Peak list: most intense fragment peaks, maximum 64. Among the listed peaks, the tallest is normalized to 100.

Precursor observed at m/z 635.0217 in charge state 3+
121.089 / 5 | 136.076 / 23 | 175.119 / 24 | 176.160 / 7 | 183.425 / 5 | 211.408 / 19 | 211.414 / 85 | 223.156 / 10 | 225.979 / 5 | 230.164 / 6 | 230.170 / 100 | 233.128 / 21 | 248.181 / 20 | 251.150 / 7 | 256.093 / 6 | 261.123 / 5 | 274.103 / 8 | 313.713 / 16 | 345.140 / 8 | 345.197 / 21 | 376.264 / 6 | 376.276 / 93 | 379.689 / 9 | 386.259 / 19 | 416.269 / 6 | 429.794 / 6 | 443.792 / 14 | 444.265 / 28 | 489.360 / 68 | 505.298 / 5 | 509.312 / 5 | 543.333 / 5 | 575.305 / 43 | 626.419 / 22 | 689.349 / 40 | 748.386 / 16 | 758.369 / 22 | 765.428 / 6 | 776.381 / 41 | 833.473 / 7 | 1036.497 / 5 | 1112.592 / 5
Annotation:
| m/z | ion |
|---|---|
| 376.276 | y1 +K(+229.16) |
| 489.360 | y2 +I |
| 626.419 | y3 +H |
| 313.713 | y3^2 |
| 345.197 | b1 +(+229.16)-D |
| 444.265 | b2 +V |
| 575.305 | b3 +M |
| 689.349 | b4 +N |
| 776.381 | b5 +S |
| 1036.497 | b7 +PY |
| 758.369 | b5-H2O |
| 416.269 | a2 |
| 748.386 | a5 |
| 223.156 | int. IH-CO |
| 233.128 | int. PY-CO |
| 251.150 | int. IH |
| 261.123 | int. PY |
| 136.076 | Y immonium |
| 230.170 | intact tag |
Proposed peptide: (+229.16)-DVMNSPYQIHIK(+229.16) - 0.99
Calculated mass: 1902.0439 Da
Precursor mass error: -0.3 ppm
Matched intensity: 67%
Bonds covered: 9 of 11
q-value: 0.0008
Protein match: Bile acid-CoA:amino acid N-acyltransferase (Baat, Q91X34)
Protein positions: 95-106
Protein's organism: Mus musculus
Precursor neutral mass: 1902.043 Da

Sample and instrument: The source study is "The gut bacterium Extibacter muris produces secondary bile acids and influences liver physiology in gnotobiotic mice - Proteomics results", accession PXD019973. The material is from Mus musculus. The sample: material: liver. Enzyme used for proteolysis: trypsin. Tandem mass spectra were obtained on Q Exactive HF.